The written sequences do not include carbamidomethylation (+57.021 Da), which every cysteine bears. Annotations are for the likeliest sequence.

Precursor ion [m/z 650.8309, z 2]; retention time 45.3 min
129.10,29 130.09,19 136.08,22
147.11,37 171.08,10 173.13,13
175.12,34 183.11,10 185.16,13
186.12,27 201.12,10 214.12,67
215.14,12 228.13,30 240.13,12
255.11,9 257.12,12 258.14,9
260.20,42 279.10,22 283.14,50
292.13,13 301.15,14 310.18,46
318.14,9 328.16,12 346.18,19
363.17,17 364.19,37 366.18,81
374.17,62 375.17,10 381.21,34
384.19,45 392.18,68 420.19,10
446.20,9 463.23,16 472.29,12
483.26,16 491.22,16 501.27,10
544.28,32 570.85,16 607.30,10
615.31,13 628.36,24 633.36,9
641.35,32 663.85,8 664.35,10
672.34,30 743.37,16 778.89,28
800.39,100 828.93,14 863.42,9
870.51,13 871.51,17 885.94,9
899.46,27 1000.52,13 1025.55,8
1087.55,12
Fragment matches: 129.10 y1-H2O | 130.09 y1-NH3 | 136.08 Y immonium | 147.11 y1 | 173.13 int(LS-CO) | 183.11 int(LS-H2O) | 186.12 a2 | 201.12 int(LS) | 214.12 b2 | 228.13 int(VGA) | 240.13 int(TVG-H2O) | 257.12 int(GAGA) | 258.14 int(TVG) | 283.14 b3-H2O | 292.13 int(GAY) | 301.15 b3 | 310.18 y2 | 328.16 y6-NH3^2 | 363.17 int(AGAY) | 364.19 y3-NH3 | 381.21 y3 | 384.19 b4-H2O | 483.26 b5-H2O | 501.27 b5 | 544.28 y4 | 615.31 y5 | 672.34 y6 | 743.37 y7 | 800.39 y8 | 899.46 y9 | 1000.52 y10 | 1087.55 y11
ID: (+43.01)-GLSTVGAGAYAYK (99%)
Molecular formula: C58H89N15O19
Share of listed intensity explained: 56%
Protein match: Apoptosis-inducing factor 1, mitochondrial (AIFM1, O95831)
Position in protein: 74-86
Protein's organism: Homo sapiens
Precursor neutral mass: 1299.647 Da

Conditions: Sampled organism(s): Homo sapiens. Experimental condition: clinical group: histologically normal; time: adult; material: monocytes; extract: basic reversed-phase peptide fractionation; method: basic reversed-phase fractionation, LTQ Orbitrap Elite; fraction: 08. MS2 fragmentation method: HCD.